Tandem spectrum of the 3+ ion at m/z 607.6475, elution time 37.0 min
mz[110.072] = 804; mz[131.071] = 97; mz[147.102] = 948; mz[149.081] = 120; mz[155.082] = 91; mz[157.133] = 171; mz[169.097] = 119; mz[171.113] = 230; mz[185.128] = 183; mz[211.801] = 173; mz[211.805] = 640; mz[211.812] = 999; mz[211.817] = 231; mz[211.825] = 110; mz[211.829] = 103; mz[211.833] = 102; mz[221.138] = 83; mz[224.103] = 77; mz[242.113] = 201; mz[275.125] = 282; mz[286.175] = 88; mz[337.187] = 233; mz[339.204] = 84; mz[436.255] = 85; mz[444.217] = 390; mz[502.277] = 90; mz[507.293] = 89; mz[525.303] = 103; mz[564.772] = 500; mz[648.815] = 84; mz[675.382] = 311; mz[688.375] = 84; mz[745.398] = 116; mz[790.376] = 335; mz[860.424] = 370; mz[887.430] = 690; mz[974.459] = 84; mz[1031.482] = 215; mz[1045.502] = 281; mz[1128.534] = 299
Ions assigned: y7 = 790.376, y8 = 887.430, y8 2+ = 444.217, y9 = 974.459, y10 = 1031.482, y11 = 1128.534, y11 2+ = 564.772, y13 2+ = 648.815, b2 = 185.128, b3 = 286.175, b6 = 525.303, b4-H2O = 339.204, b5-H2O = 436.255, b6-H2O = 507.293, b8-H2O = 675.382, a2 = 157.133, int. PGS-H2O = 224.103, int. PGS = 242.113, int. APAP = 337.187
Sequence: LATAPAPAPGSPPC[Carbamidomethyl]ELSGK
Reliability: 0.90
Calculated monoisotopic mass: 1819.9138 Da
Precursor error: +3.7 ppm
Bonds covered: 8 of 18
Protein match: Transcription cofactor vestigial-like protein 2 (VGLL2, Q8N8G2)
Position in protein: 254-272
Protein's organism: Homo sapiens

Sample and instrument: The sample was sourced from Homo sapiens. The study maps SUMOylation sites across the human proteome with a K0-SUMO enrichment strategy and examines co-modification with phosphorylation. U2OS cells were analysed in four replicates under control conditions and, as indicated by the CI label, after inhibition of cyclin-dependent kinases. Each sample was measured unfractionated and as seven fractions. Experimental condition: strain: U2OS; material: cells; extract: SUMO-modified peptides enriched; method: Q Exactive HF, fractionated; fraction: fraction 4. The proteins were cleaved with trypsin. Fragmentation = HCD.